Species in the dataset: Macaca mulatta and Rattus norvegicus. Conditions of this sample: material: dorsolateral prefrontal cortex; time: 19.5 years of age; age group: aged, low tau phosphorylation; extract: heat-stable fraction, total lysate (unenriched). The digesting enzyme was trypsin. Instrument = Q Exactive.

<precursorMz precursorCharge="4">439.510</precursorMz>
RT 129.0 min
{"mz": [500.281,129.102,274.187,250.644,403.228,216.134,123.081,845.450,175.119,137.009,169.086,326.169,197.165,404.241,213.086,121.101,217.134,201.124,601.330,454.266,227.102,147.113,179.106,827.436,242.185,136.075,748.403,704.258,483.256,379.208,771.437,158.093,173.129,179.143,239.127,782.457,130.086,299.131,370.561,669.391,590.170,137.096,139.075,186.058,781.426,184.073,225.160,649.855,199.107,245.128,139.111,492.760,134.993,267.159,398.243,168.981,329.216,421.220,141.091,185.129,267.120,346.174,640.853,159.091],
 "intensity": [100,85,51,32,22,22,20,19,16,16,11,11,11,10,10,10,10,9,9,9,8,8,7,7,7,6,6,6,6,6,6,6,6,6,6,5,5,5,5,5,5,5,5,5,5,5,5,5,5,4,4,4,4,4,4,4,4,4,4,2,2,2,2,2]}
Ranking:
1. KLSKPDLKPFTPEVR [0.50]
2. KISKPDLKPFTPEVR [0.50]
Neutral mass: 1754.011 Da
Assigned peaks (best match): y4 at 500.281, y2 at 274.187, y4++ at 250.644, y3 at 403.228, SK internal at 216.134, y7 at 845.450, y1 at 175.119, PDL internal at 326.169, PD internal at 213.086, PF-CO internal at 217.134, LS internal at 201.124, y5 at 601.330, KPDL internal at 454.266, PE internal at 227.102, y7-H2O at 827.436, b2 at 242.185, y6 at 748.403, y4-NH3 at 483.256, y1-NH3 at 158.093, LS-CO internal at 173.129, b6 at 669.391, b2-NH3 at 225.160, y11++ at 649.855, TP internal at 199.107, PF internal at 245.128, b3 at 329.216, PFT internal at 346.174, y11-H2O++ at 640.853